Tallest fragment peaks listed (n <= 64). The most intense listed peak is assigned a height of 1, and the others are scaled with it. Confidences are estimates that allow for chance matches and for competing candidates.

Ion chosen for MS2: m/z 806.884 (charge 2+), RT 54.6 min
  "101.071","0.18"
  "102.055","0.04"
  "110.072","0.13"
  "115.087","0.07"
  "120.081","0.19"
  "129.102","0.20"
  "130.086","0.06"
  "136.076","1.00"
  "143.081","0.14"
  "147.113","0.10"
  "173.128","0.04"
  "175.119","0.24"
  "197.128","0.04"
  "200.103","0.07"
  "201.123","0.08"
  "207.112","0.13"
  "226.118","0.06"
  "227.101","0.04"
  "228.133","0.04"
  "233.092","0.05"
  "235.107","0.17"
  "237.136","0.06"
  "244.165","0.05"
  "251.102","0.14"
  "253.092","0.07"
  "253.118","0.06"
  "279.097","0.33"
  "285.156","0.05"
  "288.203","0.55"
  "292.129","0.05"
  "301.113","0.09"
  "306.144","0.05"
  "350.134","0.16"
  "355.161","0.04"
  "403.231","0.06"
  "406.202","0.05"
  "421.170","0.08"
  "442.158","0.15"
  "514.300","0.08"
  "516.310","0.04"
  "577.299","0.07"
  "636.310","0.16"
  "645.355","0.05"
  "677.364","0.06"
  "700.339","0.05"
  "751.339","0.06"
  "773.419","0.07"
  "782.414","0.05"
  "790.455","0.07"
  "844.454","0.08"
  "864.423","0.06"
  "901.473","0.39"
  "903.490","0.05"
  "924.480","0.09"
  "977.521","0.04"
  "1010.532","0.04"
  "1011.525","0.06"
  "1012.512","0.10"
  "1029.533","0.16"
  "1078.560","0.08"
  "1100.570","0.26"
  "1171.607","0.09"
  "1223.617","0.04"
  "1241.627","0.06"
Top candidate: YDYAAQGAQELDLR
Match confidence: high
Other possibilities: none found
Calculated mass: 1611.7529 Da | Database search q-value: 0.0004 | Organism: Drosophila melanogaster | Precursor neutral mass: 1611.753 Da | Residues whose order the peaks leave open: Y1-D2
Peak assignments: 101.071 Q immonium, 102.055 E immonium, 115.087 int(AA-CO), 136.076 Y immonium, 143.081 int(AA), 175.119 y1, 200.103 int(AQ), 207.112 int(YA-CO), 235.107 int(YA), 251.102 a2, 279.097 b2, 288.203 y2, 306.144 int(YAA), 350.134 int(DYA), 403.231 y3, 421.170 int(DYAA), 442.158 b3, 516.310 y4, 577.299 y11-H2O²⁺, 645.355 y5, 773.419 y6, 844.454 y7, 901.473 y8, 1011.525 y9-H2O, 1012.512 y9-NH3, 1029.533 y9, 1100.570 y10, 1171.607 y11

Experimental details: Derived from Drosophila melanogaster. The digesting enzyme was trypsin. Fragmentation was carried out by HCD, with Q Exactive as the instrument.